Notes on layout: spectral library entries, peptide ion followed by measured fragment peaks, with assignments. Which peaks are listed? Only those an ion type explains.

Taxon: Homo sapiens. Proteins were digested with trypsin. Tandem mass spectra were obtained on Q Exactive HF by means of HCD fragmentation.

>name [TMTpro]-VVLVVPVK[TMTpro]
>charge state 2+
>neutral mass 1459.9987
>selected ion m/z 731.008
ProductMz Int.      Ion
213.160   49        internal VL
305.215   162       intact tag
312.229   57        internal VLV
376.289   212       a1
404.283   605       b1
411.296   15        internal VLVV
451.321   406       y1
475.356   34        a2
503.352   441       b2
550.389   38        y2
588.444   34        a3
616.437   495       b3
647.443   999       y3
687.512   52        a4
715.505   585       b4
746.511   260       y4
786.582   24        a5
814.574   362       b5
845.581   51        y5
958.666   49        y6
1010.697  15        b7
1057.732  42        y7
END
Posterior probability: 0.99

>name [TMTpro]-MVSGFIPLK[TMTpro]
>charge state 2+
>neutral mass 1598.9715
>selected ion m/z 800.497
ProductMz Int.      Ion
120.081   34        F immonium
305.215   195       intact tag
408.260   108       a1
436.256   386       b1
451.321   640       y1
507.330   45        a2
535.325   208       b2
564.405   95        y2
622.355   102       b3
661.458   999       y3
679.378   178       b4
774.541   85        y4
798.452   218       a5
826.447   587       b5
911.538   80        a6
939.532   423       b6
978.636   38        y6
1065.668  56        y7
1149.666  34        b8
1164.738  32        y8
END
Posterior probability: 0.99

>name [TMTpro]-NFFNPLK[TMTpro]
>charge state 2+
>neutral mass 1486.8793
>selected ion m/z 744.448
ProductMz Int.      Ion
120.081   88        F immonium
305.215   449       intact tag
391.263   75        a1
419.258   324       b1
451.320   999       y1
538.332   130       a2
564.406   106       y2
566.326   249       b2
661.458   593       y3
685.400   75        a3
713.395   187       b3
775.502   192       y4
799.445   81        a4
827.439   409       b4
922.564   175       y5
END
Posterior probability: 0.99